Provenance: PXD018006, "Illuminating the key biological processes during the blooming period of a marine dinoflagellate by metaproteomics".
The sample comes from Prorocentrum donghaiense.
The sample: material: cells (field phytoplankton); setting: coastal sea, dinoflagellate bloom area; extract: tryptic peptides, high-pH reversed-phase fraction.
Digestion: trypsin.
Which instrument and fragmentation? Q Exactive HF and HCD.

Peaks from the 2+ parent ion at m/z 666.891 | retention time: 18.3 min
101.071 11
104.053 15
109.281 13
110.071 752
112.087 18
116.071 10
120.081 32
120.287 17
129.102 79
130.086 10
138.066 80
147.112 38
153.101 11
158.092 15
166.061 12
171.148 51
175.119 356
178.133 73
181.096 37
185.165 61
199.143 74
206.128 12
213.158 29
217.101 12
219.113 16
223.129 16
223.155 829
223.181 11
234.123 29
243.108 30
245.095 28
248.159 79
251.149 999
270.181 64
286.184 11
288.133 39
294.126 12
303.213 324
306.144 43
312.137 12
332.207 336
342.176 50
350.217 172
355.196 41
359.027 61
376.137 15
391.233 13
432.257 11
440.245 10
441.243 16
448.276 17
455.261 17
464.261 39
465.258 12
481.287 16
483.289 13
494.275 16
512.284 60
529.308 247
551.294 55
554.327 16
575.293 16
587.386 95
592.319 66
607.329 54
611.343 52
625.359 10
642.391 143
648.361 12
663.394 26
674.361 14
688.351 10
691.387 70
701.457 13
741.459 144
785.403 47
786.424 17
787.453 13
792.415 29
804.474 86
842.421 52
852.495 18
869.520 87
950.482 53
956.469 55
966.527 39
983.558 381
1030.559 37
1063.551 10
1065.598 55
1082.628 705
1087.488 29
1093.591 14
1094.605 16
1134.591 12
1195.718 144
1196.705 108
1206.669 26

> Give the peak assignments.
101.07 immonium Q | 110.07 immonium H | 112.09 immonium R-NH3 | 158.09 y1-NH3 | 175.12 y1 | 185.17 LV-CO internal | 213.16 LV internal | 223.16 a2 | 243.11 NQ internal | 251.15 b2 | 286.18 y2-NH3 | 303.21 y2 | 332.21 b3-H2O | 342.18 VNQ internal | 350.22 b3 | 355.20 PEK internal | 432.26 y3 | 441.24 VNQV internal | 455.26 LVNQ internal | 464.26 b4 | 512.28 y4-NH3 | 529.31 y4 | 575.29 b5-NH3 | 592.32 b5 | 625.36 y5-NH3 | 642.39 y5 | 663.39 a6 | 674.36 b6-NH3 | 691.39 b6 | 741.46 y6 | 804.47 b7 | 852.50 y7-NH3 | 869.52 y7 | 966.53 y8-NH3 | 983.56 y8 | 1030.56 b9 | 1065.60 y9-NH3 | 1082.63 y9 | 1195.72 y10

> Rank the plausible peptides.
HLVNQVLPEKR
Match probability: 0.99
Could also be: n/a

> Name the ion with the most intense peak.
m/z 251.149 = b2; the first 2 residues (HL), charge 1+.

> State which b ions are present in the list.
b2, b3, b4, b5, b6, b7 and b9.

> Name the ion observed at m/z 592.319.
Peak m/z 592.319 -> b5: the first 5 residues (HLVNQ), charge 1+.